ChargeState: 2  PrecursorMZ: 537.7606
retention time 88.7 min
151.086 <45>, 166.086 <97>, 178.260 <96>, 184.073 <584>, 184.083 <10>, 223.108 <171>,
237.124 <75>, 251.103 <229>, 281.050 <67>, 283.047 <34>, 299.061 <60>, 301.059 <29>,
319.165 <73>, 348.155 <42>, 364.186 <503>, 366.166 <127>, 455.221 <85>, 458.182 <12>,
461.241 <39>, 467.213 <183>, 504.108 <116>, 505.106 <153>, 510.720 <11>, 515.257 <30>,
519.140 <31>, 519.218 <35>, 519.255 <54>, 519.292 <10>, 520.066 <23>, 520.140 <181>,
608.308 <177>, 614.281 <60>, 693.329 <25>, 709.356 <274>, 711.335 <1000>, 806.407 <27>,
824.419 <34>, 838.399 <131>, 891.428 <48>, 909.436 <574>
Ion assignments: 166.086 (y1+), 237.124 (y2+), 366.166 (y3+), 467.213 (y4+), 614.281 (y5+), 711.335 (y6+), 824.419 (y7+), 251.103 (b2+), 364.186 (b3+), 461.241 (b4+), 608.308 (b5+), 709.356 (b6+), 838.399 (b7+), 909.436 (b8+), 348.155 (y3-H2O+), 693.329 (y6-H2O+), 806.407 (y7-H2O+), 891.428 (b8-H2O+), 223.108 (a2+)
Suggested sequence: SYLPFTEAF
Confidence: firm
Modifications: none; Calculated monoisotopic mass: 1073.5070 Da; Share of listed intensity explained: 69%; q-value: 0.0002; Residues whose order the peaks leave open: S1-Y2

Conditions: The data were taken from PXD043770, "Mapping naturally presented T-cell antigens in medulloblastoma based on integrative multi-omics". Origin (species): Homo sapiens. No enzymatic digestion preceded the measurement of these peptides. Instrument = Orbitrap Fusion Lumos; fragmentation = CID.